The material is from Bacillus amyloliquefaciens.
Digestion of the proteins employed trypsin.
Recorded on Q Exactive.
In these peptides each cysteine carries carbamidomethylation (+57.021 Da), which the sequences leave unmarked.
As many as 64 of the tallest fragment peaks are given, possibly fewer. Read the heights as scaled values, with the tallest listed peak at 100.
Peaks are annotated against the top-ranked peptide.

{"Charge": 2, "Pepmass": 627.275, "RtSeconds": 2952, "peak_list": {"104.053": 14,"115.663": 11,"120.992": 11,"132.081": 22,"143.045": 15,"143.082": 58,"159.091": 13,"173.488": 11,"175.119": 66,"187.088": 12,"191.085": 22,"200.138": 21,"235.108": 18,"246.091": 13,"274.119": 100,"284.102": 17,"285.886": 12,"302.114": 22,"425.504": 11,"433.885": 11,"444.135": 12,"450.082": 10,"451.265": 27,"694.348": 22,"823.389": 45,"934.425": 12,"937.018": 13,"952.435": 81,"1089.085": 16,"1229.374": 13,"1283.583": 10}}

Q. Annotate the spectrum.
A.
159.091 → imm. W
175.119 → y1
274.119 → a2
284.102 → b2-H2O
302.114 → b2
451.265 → y3
694.348 → y5
823.389 → y6
934.425 → y7-H2O
952.435 → y7

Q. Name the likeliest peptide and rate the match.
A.
1) DWEEQDIYR 99%

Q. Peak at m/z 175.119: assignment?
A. m/z 175.119 = y1; the last residue (R), charge 1+.

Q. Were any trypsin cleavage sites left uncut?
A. The peptide contains none.

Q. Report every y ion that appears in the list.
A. y1, y3, y5, y6 and y7.